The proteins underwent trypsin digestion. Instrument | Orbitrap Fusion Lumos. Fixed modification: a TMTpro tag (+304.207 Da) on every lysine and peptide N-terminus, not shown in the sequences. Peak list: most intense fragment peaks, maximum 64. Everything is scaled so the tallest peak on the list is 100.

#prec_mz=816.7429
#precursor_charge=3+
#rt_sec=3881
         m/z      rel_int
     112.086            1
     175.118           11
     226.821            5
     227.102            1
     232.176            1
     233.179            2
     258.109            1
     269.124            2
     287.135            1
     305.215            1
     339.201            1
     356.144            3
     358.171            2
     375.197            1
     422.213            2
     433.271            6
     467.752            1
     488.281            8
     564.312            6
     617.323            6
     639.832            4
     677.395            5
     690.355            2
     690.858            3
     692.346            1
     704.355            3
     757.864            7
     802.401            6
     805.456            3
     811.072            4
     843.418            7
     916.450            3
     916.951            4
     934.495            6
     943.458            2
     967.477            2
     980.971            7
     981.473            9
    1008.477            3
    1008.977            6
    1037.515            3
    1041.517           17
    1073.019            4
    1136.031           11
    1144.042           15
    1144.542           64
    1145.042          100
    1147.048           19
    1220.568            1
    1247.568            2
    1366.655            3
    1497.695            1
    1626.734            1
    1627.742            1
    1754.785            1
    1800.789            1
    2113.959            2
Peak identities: y1+ +R = 175.118, y3+ +AE = 375.197, y4+ +L = 488.281, y5+ +E = 617.323, y7+ +PE = 843.418, y7++ = 422.213, y9+ +PT = 1041.517, y12++ +GRE = 692.346, y13++ +M = 757.864, y17++ = 1008.477, b1+ +Q = 433.271, b2+ +M = 564.312, b3+ +L = 677.395, b4+ +Q = 805.456, b5+ +E = 934.495, b8++ +MGR = 639.832, b9++ +E = 704.355, b13++ = 916.450, b14++ +E = 980.971, b15++ +L = 1037.515, y2-NH3+ = 287.135, y3-NH3+ = 358.171, y12-NH3+ = 1366.655, y13-NH3+ = 1497.695, y14-NH3+ = 1626.734, y15-NH3+ = 1754.785, prec-NH3+++ = 811.072, int PEE = 356.144, immonium R-NH3 = 112.086, cleaved tag = 305.215, b13++ 13C = 916.951, b14++ 13C = 981.473, y17++ 13C = 1008.977, y14-NH3+ 13C = 1627.742
Proposed peptides:
1) QMLQEMGREPTPEELAER: 0.99
Monoisotopic mass: 2447.2109 Da
Error: -1.7 ppm
Precursor neutral mass: 2447.207 Da